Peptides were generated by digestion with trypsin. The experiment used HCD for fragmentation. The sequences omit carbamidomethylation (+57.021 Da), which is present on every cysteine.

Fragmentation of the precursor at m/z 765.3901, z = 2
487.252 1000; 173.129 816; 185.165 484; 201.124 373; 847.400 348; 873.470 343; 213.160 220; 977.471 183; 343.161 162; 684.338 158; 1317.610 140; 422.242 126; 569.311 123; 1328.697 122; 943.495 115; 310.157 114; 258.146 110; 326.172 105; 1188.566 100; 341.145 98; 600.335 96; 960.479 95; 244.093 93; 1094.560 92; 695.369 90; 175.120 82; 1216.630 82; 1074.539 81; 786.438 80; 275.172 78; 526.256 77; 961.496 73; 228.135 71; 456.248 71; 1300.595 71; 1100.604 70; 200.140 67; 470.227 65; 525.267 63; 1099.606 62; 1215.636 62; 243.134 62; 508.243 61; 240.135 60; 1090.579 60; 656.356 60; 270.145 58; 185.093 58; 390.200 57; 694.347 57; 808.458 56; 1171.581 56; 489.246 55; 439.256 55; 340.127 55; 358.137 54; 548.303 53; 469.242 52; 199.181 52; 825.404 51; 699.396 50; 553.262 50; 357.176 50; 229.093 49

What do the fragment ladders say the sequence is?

Precursor m/z 765.3901 at 2+ works out to 1528.766 Da neutral mass.

y series, read from the C-terminus, beginning at water plus a proton (19.018):
y2 275.172: +256.154 = a gap, perhaps K + Q
y3 422.242: +147.070 = F
y4 569.311: +147.069 = F
y5 684.338: +115.027 = D
y6 847.400: +163.062 = Y
y7 960.479: +113.079 = L/I
y8 1074.539: +114.060 = N
y9 1188.566: +114.027 = N
y10 1317.610: +129.044 = E
From the last y ion to the intact peptide (MH+): 212.16 = a gap, perhaps L/I + V

b ladder (N-terminus first), start = proton (1.007):
b2 213.160: +212.153 = a gap, perhaps L/I + V
b4 456.248: +243.088 = a gap, perhaps D + Q, or E + N, or G + W

Reading, N- to C-terminus: <gap 212.153>ENNLYDFF<gap 256.154> (unresolved stretches are given as masses). Mass does not tell L from I, so L stands for either.

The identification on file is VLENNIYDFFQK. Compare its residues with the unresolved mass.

212.153 = VL (calculated 212.152)
256.154 = QK (calculated 256.154)
Peptide mass: 1528.756 Da (calculated).

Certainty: 0.99
Interpreted peaks:
| m/z | ion |
|---|---|
| 275.172 | y2+ |
| 422.242 | y3+ |
| 569.311 | y4+ |
| 684.338 | y5+ |
| 847.400 | y6+ |
| 960.479 | y7+ |
| 1074.539 | y8+ |
| 1188.566 | y9+ |
| 1317.610 | y10+ |
| 213.160 | b2+ |
| 456.248 | b4+ |
| 258.146 | y2-NH3+ |
| 1300.595 | y10-NH3+ |
| 553.262 | b5-NH3+ |
| 185.165 | a2+ |
| 340.127 | internal-ENN-H2O |
| 357.176 | internal-LEN |
| 358.137 | internal-ENN |